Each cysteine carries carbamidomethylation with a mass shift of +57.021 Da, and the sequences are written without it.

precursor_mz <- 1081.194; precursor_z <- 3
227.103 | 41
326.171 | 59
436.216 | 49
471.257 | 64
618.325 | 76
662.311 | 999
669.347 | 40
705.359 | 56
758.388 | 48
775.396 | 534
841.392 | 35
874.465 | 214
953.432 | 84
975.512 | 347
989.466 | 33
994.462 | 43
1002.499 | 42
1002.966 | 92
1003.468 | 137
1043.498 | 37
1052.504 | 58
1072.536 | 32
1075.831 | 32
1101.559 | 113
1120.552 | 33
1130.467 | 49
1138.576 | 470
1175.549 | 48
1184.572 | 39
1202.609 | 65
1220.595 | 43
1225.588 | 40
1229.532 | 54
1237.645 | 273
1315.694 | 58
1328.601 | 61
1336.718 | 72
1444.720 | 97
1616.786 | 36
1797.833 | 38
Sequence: KENVFSAPEVTLEGDCEVVYTVLPESSSR
Estimated confidence: 99%
Formula: C140H221N35O51S; Monoisotopic mass: 3240.5496 Da; Matched intensity: 90%; Protein match: Uncharacterized protein (WBGene00103107, A0A454XRW9); Residues: 182-210; Protein's organism: Pristionchus pacificus; Order not fixed by the main ion series: K1-V4, A7-E9, G14-D15, C16-E17, P24-E25, S26-R29
Fragment ions: int. PE (227.103) | int. PEV (326.171) | y4 (436.216) | b4 (471.257) | b5 (618.325) | y6 (662.311) | int. PEVTLE (669.347) | b6 (705.359) | b7-H2O (758.388) | y7 (775.396) | y8 (874.465) | b17²⁺ (953.432) | y9 (975.512) | b18-NH3²⁺ (994.462) | b9 (1002.499) | b18²⁺ (1002.966) | b18²⁺ iso1 (1003.468) | b19-H2O²⁺ (1043.498) | b19²⁺ (1052.504) | b10 (1101.559) | y20²⁺ (1120.552) | y10 (1138.576) | b21-H2O²⁺ (1175.549) | b11 (1202.609) | b22-NH3²⁺ (1225.588) | y11 (1237.645) | b12 (1315.694) | y12 (1336.718) | b15 (1616.786) | y16 (1797.833)

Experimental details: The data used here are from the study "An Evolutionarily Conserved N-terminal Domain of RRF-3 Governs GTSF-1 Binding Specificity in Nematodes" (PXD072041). Species in the dataset: Caenorhabditis briggsae and Pristionchus pacificus. The sample: material: whole animals (gravid adults); genotype: wild type; treatment: IgG control (rabbit IgG); time: adult; extract: immunoprecipitation. Digested with trypsin. Instrument: Q Exactive Plus; fragmentation: HCD.